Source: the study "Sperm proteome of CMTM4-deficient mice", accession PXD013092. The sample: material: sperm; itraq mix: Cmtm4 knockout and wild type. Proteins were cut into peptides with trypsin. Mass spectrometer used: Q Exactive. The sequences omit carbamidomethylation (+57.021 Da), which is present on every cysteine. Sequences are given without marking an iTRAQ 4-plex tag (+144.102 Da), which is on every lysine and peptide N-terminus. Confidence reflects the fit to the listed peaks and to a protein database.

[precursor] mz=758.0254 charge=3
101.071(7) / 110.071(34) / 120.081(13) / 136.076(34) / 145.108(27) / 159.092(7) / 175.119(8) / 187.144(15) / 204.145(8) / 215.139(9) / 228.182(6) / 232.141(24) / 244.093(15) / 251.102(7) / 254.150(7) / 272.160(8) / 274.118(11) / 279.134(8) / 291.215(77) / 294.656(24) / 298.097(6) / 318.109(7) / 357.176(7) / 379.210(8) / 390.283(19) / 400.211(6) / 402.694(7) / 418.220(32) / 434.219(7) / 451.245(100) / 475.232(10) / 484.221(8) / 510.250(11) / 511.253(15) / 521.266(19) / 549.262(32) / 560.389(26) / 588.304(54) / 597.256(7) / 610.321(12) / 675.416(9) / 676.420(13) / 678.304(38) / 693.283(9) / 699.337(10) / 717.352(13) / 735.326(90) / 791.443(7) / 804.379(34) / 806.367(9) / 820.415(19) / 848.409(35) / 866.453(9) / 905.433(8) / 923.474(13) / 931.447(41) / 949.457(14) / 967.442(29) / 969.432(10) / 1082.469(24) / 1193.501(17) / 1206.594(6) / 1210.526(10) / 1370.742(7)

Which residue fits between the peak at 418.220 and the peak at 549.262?
The match is methionine (M): gap 131.042, residue mass 131.040.

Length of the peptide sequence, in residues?
Length: 16 residues.

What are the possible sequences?
SWMEGLTLQDYSEHCK
Match confidence: 0.99
Could also be: none

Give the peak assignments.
[(451.245, "y2"), (735.326, "b5"), (291.215, "y1"), (588.304, "y3"), (931.447, "b7-H2O"), (678.304, "b4"), (848.409, "b6"), (804.379, "y5"), (110.071, "imm(H)"), (136.076, "imm(Y)"), (418.220, "b2"), (549.262, "b3"), (967.442, "y6"), (145.108, "whole tag"), (1082.469, "y7"), (232.141, "b1"), (294.656, "y3^2"), (820.415, "a6"), (521.266, "a3"), (1193.501, "y8-NH3"), (244.093, "int QD"), (187.144, "int LT-CO"), (949.457, "b7"), (717.352, "y4"), (699.337, "y4-H2O"), (1210.526, "y8"), (215.139, "int LT"), (204.145, "a1"), (272.160, "int GLT"), (484.221, "y6^2"), (159.092, "imm(W)"), (402.694, "y5^2"), (251.102, "int YS"), (318.109, "int MEG"), (101.071, "imm(Q)"), (254.150, "int GLT-H2O"), (357.176, "int LQD"), (434.219, "y2-NH3"), (597.256, "y8-NH3^2"), (400.211, "b2-H2O"), (298.097, "int HC")]

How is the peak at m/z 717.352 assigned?
You are looking at y4 at m/z 717.352, which corresponds to the last 4 residues (EHCK), charge 1+.